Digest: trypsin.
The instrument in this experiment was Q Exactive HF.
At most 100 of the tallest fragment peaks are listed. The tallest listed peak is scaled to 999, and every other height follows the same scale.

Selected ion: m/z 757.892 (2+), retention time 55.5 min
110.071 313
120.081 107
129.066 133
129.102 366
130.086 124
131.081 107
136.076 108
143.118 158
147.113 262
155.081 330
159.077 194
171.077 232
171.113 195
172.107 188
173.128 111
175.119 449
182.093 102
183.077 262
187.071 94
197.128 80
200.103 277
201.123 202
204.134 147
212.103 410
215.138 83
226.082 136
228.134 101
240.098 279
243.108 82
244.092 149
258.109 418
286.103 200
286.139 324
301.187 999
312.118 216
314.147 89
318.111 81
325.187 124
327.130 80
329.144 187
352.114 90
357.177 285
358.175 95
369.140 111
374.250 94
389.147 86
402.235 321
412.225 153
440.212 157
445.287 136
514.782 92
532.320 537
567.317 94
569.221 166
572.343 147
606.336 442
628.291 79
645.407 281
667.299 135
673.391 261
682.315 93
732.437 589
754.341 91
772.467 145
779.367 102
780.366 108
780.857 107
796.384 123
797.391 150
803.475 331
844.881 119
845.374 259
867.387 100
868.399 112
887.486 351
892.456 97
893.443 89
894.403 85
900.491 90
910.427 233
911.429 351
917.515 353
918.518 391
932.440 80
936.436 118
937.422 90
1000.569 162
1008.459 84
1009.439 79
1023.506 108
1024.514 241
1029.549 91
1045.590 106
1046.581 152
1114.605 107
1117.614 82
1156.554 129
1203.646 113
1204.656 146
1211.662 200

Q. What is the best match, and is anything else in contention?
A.
* STDPNLDVTGLTPGK [99%]

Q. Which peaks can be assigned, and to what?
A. 301.187 y(3), 606.336 y(12)++, 129.102 y(1)-H2O, 887.486 y(9), 402.235 y(4), 147.113 y(1), 673.391 y(7), 171.077 b(2)-H2O, 286.103 b(3)-H2O, 1211.662 y(12), 1000.569 y(10), 440.212 DPNL internal, 572.343 y(6), 204.134 y(2), 325.187 PNL internal, 130.086 y(1)-NH3, 1114.605 y(11), 327.130 DPN internal, 628.291 b(6)